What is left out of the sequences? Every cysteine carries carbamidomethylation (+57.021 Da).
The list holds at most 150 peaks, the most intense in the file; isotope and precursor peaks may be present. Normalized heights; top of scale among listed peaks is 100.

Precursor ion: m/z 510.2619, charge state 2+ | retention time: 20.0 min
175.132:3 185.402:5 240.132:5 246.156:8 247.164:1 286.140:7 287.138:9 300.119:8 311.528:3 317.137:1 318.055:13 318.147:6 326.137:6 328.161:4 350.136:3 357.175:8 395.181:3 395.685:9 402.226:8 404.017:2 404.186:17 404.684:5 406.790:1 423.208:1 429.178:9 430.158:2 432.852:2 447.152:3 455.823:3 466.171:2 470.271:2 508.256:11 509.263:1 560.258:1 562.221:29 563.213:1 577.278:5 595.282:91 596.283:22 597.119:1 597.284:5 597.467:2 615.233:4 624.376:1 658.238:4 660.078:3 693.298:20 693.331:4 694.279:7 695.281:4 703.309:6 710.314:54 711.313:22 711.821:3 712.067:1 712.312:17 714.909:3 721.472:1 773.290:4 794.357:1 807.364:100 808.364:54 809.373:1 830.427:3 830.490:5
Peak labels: 246.156 = y(2) | 300.119 = int PDS | 350.136 = int DSF | 395.181 = y(7)-H2O^2 | 404.186 = y(7)^2 | 404.684 = y(7)^2 13C | 508.256 = y(4) | 509.263 = y(4) 13C | 577.278 = y(5)-H2O | 595.282 = y(5) | 596.283 = y(5) 13C | 597.284 = y(5) 13C2 | 710.314 = y(6) | 711.313 = y(6) 13C | 712.312 = y(6) 13C2 | 807.364 = y(7) | 808.364 = y(7) 13C | 809.373 = y(7) 13C2
Peptide call: VLPDSFDAR
Estimated probability: 99%
Elemental formula: C45H70N12O15
Theoretical neutral mass: 1018.5084 Da
Bond coverage: 5 of 8
Order not fixed by the main ion series: V1-L2, F6-D7, A8-R9

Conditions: Origin (species): Ovis aries. The digest was prepared with trypsin. Instrument for these spectra: timsTOF Pro.